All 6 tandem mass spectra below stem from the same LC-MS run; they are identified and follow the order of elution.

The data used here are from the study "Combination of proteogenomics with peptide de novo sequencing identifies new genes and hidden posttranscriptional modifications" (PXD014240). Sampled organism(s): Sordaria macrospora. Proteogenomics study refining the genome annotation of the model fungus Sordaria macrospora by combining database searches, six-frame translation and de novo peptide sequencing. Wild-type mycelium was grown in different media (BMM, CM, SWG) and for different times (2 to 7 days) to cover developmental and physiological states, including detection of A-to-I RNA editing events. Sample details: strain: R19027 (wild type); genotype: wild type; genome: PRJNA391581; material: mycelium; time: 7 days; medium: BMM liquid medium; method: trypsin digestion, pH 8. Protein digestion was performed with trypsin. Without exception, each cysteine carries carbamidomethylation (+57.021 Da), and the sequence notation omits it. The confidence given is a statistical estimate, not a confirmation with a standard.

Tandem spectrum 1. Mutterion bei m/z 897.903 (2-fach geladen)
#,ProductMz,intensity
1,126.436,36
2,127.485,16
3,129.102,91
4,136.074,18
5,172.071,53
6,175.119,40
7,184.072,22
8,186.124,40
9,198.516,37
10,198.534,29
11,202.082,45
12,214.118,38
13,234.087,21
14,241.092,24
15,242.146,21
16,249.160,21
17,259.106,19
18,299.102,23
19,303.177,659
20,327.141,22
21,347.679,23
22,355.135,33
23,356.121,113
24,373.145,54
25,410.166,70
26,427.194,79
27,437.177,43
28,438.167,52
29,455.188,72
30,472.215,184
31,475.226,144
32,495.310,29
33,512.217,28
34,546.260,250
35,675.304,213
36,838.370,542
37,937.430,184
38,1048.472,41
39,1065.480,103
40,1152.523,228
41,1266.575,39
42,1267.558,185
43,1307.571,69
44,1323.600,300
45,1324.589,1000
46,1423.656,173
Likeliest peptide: GNSNVGNSQVYEAGDQR
P(correct): 99%
Modifications: none; From protein: Uncharacterized protein (SMACR_05766, A0A8S8ZQQ4); Organism: Sordaria macrospora; Peptide ends: one end was not made by the enzyme
Fragment annotation:
* 136.074 = Y immonium
* 172.071 = b2
* 175.119 = y1
* 184.072 = internal NS-H2O
* 186.124 = internal NV-CO
* 202.082 = internal NS
* 214.118 = internal NV
* 241.092 = b3-H2O
* 259.106 = b3
* 303.177 = y2
* 355.135 = b4-H2O
* 356.121 = b4-NH3
* 373.145 = b4
* 455.188 = b5-NH3
* 472.215 = b5
* 475.226 = y4
* 512.217 = b6-NH3
* 546.260 = y5
* 675.304 = y6
* 838.370 = y7
* 937.430 = y8
* 1048.472 = y9-NH3
* 1065.480 = y9
* 1152.523 = y10
* 1266.575 = y11
* 1323.600 = y12

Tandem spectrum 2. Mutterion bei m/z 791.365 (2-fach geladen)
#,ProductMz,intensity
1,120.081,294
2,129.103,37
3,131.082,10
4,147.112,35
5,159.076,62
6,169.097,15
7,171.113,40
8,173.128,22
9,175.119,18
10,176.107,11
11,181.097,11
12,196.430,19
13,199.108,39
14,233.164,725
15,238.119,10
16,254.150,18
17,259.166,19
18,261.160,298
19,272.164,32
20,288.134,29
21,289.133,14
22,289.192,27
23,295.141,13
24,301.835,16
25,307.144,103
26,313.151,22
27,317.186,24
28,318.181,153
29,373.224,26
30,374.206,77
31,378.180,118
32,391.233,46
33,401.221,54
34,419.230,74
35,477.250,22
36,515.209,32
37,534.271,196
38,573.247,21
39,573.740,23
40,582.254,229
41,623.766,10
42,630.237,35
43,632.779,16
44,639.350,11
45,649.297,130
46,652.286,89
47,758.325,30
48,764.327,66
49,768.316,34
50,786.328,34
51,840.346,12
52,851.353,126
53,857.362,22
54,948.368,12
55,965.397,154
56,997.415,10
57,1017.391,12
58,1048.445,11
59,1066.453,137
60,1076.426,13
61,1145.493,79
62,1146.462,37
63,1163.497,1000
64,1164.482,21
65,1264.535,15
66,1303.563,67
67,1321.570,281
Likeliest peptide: FIGTPTNSDDGVACK
P(correct): 99%
Modifications: only the fixed ones; From protein: Gamma interferon inducible lysosomal thiol reductase (SMACR_07058, A0A8S8ZDU8); Organism: Sordaria macrospora; Peptide ends: one end was not made by the enzyme
Fragment annotation:
* 120.081 = F immonium
* 129.103 = y1-H2O
* 131.082 = internal GT-CO
* 147.112 = y1
* 159.076 = internal GT
* 171.113 = internal IG
* 181.097 = internal TP-H2O
* 199.108 = internal TP
* 233.164 = a2
* 261.160 = b2
* 289.133 = y2-H2O
* 295.141 = internal PTN-H2O
* 307.144 = y2
* 313.151 = internal PTN
* 318.181 = b3
* 378.180 = y3
* 391.233 = a4
* 401.221 = b4-H2O
* 419.230 = b4
* 477.250 = y4
* 515.209 = internal PTNSD
* 534.271 = y5
* 573.247 = y11-H2O 2+
* 573.740 = y11-NH3 2+
* 582.254 = y11 2+
* 623.766 = y12-H2O 2+
* 630.237 = internal PTNSDD
* 632.779 = y12 2+
* 649.297 = y6
* 652.286 = y13-H2O 2+
* 764.327 = y7
* 851.353 = y8
* 948.368 = y9-NH3
* 965.397 = y9
* 1066.453 = y10
* 1145.493 = y11-H2O
* 1146.462 = y11-NH3
* 1163.497 = y11
* 1264.535 = y12
* 1303.563 = y13-H2O
* 1321.570 = y13

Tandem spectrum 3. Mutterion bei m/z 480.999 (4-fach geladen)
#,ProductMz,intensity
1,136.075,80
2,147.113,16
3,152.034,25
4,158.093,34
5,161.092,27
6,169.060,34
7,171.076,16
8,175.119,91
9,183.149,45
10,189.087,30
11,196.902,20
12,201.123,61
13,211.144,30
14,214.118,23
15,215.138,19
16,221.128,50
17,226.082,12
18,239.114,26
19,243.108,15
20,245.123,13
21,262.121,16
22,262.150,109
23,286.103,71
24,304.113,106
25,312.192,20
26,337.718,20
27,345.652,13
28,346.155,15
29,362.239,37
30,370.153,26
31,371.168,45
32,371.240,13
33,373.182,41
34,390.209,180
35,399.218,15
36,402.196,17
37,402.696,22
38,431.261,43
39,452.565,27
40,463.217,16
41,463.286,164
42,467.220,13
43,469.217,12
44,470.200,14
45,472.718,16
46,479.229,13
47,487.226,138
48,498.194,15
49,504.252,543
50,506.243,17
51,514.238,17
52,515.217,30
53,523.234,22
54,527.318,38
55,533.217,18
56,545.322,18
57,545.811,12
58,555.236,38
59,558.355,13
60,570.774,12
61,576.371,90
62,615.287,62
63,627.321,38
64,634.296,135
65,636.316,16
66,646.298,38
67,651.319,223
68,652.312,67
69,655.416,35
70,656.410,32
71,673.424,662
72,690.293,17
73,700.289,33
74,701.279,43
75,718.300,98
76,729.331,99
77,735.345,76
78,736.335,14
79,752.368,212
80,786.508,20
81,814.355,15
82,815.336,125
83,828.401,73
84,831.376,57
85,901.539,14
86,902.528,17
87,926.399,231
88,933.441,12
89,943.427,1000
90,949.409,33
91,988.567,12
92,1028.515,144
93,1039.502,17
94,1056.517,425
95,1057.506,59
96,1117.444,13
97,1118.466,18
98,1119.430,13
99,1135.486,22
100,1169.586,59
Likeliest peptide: GQTHMYITSDIPLTSKK with an M+1 precursor
P(correct): 85%
Modifications: none; From protein: Adenosine deaminase domain-containing protein (SMACR_07113, A0A8S8ZWW9); Organism: Sordaria macrospora
Fragment annotation:
* 136.075 = Y immonium
* 147.113 = y1
* 158.093 = a2
* 169.060 = b2-NH3
* 286.103 = internal TSD-H2O
* 304.113 = internal TSD
* 312.192 = internal PLT
* 362.239 = y3
* 370.153 = internal THM
* 463.286 = y4
* 527.318 = internal PLTSK
* 533.217 = internal THMY
* 555.236 = b5
* 558.355 = y5-H2O
* 576.371 = y5
* 615.287 = b11-H2O 2+
* 655.416 = y6-H2O
* 673.424 = y6
* 700.289 = b6-H2O
* 701.279 = b6-NH3
* 718.300 = b6
* 786.508 = y7
* 814.355 = b7-NH3
* 831.376 = b7
* 901.539 = y8
* 988.567 = y9
Looks chimeric with: KYEGHNVDILTFNQSR [z=4] - y1 175.119, y2 262.150, y3 390.209, y4 504.252, y5 651.319, b6 729.331, y6 752.368, b7 828.401, b8 943.427, b9 1056.517

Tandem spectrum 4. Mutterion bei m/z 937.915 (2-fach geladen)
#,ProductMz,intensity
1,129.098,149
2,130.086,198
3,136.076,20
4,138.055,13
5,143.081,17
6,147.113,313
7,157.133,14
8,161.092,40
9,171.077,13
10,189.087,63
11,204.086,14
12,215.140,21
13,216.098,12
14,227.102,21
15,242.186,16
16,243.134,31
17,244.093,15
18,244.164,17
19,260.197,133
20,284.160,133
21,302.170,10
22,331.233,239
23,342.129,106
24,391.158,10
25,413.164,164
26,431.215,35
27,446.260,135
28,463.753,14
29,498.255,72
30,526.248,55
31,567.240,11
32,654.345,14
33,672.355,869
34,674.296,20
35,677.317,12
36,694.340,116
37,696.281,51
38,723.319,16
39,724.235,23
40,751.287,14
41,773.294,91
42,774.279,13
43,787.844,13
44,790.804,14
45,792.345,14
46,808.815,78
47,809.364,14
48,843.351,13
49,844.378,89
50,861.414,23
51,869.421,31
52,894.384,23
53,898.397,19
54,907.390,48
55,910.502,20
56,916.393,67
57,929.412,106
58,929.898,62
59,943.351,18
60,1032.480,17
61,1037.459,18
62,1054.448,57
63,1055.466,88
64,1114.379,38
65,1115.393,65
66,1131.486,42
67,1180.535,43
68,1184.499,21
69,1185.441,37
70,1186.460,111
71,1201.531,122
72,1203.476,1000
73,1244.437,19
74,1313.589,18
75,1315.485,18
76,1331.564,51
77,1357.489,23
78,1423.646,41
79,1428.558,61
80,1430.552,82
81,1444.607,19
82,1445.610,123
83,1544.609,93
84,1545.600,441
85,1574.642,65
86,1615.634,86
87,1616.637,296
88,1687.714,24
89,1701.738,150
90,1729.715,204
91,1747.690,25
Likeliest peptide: STLENEFGSTDPEDAIK plus a sodium ion in place of a proton (+21.982 Da), site not determined
P(correct): 90%
From protein: Ribosome maturation protein SDO1/SBDS N-terminal domain-containing protein (SMACR_04847, A5AC82); Organism: Sordaria macrospora
Fragment annotation:
* 130.086 = y1-NH3
* 147.113 = y1
* 161.092 = a2
* 171.077 = b2-H2O
* 189.087 = b2
* 215.140 = internal TL
* 216.098 = internal EN-CO
* 227.102 = internal PE
* 242.186 = y2-H2O
* 243.134 = internal LE
* 244.093 = internal EN
* 260.197 = y2
* 284.160 = b3-H2O
* 302.170 = b3
* 331.233 = y3
* 342.129 = internal PED
* 391.158 = internal NEF
* 413.164 = internal PEDA
* 431.215 = b4
* 446.260 = y4
* 526.248 = internal PEDAI
* 654.345 = y6-H2O
* 672.355 = y6
* 674.296 = b6
* 792.345 = y7-NH3
* 809.364 = y7
* 1184.499 = y11-NH3
* 1186.460 = b11-NH3
* 1201.531 = y11
* 1203.476 = b11
* 1444.607 = y13
* 1544.609 = b14
* 1615.634 = b15

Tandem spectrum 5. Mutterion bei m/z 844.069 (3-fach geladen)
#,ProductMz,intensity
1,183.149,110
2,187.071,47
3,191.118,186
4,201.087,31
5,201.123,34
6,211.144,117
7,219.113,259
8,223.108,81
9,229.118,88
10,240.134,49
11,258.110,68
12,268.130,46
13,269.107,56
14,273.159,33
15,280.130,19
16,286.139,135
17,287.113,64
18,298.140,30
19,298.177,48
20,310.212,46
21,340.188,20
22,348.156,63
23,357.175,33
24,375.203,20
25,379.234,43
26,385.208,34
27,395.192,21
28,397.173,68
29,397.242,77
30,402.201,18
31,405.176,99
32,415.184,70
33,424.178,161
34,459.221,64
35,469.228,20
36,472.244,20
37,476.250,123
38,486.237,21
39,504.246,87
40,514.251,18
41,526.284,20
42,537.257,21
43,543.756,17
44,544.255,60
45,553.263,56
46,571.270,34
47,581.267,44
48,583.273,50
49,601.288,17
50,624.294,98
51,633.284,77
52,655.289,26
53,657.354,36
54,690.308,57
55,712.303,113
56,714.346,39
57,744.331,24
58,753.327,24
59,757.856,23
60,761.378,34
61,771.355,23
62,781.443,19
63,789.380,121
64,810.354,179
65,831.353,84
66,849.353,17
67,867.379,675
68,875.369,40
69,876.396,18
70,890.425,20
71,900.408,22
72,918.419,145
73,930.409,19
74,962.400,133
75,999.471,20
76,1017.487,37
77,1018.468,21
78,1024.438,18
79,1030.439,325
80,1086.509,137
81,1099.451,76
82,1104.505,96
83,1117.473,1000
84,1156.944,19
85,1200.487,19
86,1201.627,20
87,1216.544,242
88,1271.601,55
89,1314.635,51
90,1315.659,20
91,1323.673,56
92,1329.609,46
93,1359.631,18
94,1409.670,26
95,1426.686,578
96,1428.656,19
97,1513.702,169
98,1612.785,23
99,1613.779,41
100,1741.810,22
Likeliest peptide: FAEGVEGVEVSPLVSYGGESLHMH
P(correct): 99%
Modifications: none; From protein: UDP-N-acetylglucosamine diphosphorylase (SMACR_12608, A0A8S9A7S6); Organism: Sordaria macrospora; Peptide ends: one end was not made by the enzyme
Fragment annotation:
* 183.149 = internal PL-CO
* 187.071 = internal EG
* 191.118 = a2
* 201.087 = internal AE
* 201.123 = internal SL
* 211.144 = internal PL
* 219.113 = b2
* 229.118 = internal VE
* 258.110 = internal AEG
* 268.130 = internal EGV-H2O
* 269.107 = y2-H2O
* 286.139 = internal EGV
* 287.113 = y2
* 298.177 = internal SPL
* 310.212 = internal PLV
* 348.156 = b3
* 357.175 = internal AEGV
* 385.208 = internal VEGV
* 397.242 = internal VSPL
* 405.176 = b4
* 415.184 = internal EGVE
* 424.178 = y3
* 476.250 = a5
* 486.237 = b5-H2O
* 504.246 = b5
* 537.257 = y4
* 624.294 = y5
* 633.284 = b6
* 690.308 = b7
* 753.327 = y6
* 761.378 = a8
* 771.355 = b8-H2O
* 789.380 = b8
* 810.354 = y7
* 849.353 = y8-H2O
* 867.379 = y8
* 890.425 = a9
* 900.408 = b9-H2O
* 918.419 = b9
* 999.471 = b10-H2O
* 1017.487 = b10
* 1030.439 = y9
* 1086.509 = b11-H2O
* 1099.451 = y10-H2O
* 1104.505 = b11
* 1117.473 = y10
* 1216.544 = y11
* 1314.635 = b13
* 1329.609 = y12
* 1426.686 = y13
* 1513.702 = y14
* 1612.785 = y15
* 1613.779 = y15 M+1
* 1741.810 = y16

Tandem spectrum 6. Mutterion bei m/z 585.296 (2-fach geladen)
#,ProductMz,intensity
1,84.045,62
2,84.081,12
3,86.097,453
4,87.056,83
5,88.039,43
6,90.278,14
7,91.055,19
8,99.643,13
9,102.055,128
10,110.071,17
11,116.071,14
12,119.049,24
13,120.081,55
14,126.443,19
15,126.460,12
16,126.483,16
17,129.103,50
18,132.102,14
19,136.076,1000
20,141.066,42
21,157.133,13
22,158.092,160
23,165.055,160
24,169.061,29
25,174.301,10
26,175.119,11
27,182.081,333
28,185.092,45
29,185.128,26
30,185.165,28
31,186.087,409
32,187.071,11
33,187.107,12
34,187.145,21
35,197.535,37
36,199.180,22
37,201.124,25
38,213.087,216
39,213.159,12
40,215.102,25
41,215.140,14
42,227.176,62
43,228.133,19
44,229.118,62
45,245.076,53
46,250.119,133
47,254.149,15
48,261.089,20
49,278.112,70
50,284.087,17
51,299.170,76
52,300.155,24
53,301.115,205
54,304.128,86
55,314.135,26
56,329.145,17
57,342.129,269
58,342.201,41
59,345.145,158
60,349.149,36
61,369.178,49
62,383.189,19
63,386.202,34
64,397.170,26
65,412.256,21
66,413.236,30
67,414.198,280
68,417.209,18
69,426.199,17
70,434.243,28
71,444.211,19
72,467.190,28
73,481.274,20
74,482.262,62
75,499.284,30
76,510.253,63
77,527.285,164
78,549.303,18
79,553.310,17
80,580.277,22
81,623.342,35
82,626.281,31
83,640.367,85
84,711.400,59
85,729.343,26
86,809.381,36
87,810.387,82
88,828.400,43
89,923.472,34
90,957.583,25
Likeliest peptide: NADLILANYY
P(correct): 99%
Modifications: none; From protein: Curved DNA-binding protein (SMACR_01860, A0A8S8ZYR5); Organism: Sordaria macrospora; Peptide ends: one end was not made by the enzyme
Fragment annotation:
* 86.097 = L/I immonium
* 87.056 = a1
* 88.039 = D immonium
* 136.076 = Y immonium
* 157.133 = internal LA-CO
* 158.092 = a2
* 169.061 = b2-NH3
* 182.081 = y1
* 185.128 = internal LA
* 186.087 = b2
* 187.071 = internal AD
* 199.180 = internal LI-CO
* 201.124 = internal DL-CO
* 227.176 = internal LI
* 229.118 = internal DL
* 250.119 = internal NY-CO
* 278.112 = internal NY
* 284.087 = b3-NH3
* 299.170 = internal LAN
* 300.155 = internal ADL
* 301.115 = b3
* 342.201 = internal DLI
* 345.145 = y2
* 349.149 = internal ANY
* 386.202 = a4
* 397.170 = b4-NH3
* 412.256 = internal ILAN
* 414.198 = b4
* 499.284 = a5
* 510.253 = b5-NH3
* 527.285 = b5
* 623.342 = b6-NH3
* 626.281 = y5-NH3
* 640.367 = b6
* 711.400 = b7